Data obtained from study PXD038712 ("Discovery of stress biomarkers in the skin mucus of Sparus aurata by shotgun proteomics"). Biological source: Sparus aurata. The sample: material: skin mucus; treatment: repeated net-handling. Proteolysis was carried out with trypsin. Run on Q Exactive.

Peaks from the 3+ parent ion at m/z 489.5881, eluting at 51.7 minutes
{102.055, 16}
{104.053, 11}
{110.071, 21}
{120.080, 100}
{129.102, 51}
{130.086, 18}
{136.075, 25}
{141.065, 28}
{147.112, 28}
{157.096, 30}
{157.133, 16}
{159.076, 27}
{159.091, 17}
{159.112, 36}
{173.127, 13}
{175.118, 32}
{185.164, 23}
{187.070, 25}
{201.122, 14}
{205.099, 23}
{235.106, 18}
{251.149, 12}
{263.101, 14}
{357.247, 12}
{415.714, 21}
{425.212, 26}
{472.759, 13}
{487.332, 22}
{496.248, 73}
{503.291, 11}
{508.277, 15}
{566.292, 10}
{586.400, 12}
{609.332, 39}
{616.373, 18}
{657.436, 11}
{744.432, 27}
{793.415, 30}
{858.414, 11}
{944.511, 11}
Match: DKKEDELLASYR - strong, 90%
Modifications: none
Molecular formula: C63H103N17O23
Theoretical neutral mass: 1465.7413 Da
Error: +0.8 ppm
Share of listed intensity explained: 23%
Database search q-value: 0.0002
Source protein: Prothrombin (f2, A0A671UFW5)
Observed mass: 1465.742 Da
Stretches of unproven order: D1-L7, S10-Y11
Annotation: 102.06 -> imm E, 136.08 -> imm Y, 175.12 -> y1, 425.21 -> y3, 496.25 -> y4, 609.33 -> y5, 858.41 -> b7